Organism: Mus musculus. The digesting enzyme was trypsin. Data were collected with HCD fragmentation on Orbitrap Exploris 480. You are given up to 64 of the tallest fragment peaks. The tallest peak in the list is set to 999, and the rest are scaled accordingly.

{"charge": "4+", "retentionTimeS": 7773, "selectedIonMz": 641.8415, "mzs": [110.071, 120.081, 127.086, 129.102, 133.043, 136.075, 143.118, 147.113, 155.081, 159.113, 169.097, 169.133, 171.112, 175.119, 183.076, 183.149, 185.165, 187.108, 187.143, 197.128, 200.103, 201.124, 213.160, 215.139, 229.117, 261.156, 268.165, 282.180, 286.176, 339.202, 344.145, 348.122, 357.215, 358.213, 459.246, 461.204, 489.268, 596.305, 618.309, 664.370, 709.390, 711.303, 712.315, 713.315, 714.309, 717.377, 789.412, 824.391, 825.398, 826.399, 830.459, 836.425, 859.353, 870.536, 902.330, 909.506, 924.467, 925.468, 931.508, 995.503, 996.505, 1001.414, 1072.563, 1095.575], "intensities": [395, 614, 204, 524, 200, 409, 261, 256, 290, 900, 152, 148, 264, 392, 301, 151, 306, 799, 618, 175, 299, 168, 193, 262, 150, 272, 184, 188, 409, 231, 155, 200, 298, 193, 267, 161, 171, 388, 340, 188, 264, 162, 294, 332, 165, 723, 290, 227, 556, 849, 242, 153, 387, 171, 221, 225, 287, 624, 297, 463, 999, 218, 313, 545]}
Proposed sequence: AQGPLAILEHFDTVYSILHHFR [0.90]
Modified residues: none
Intensity explained: 19%
Bond coverage: 8 of 21
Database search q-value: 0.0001
Taxon: Mus musculus
Observed mass: 2563.337 Da
Order not fixed by the main ion series: A1-Q2, G3-E9, H10-V14, S16-I17, H20-F21
Fragment ions:
110.071 → immonium H
120.081 → immonium F
136.075 → immonium Y
175.119 → y(1)+
183.076 → b(2)-NH3+
200.103 → b(2)+
459.246 → y(3)+
596.305 → y(4)+
709.390 → y(5)+
836.425 → y(13)++
909.506 → y(7)+
1072.563 → y(8)+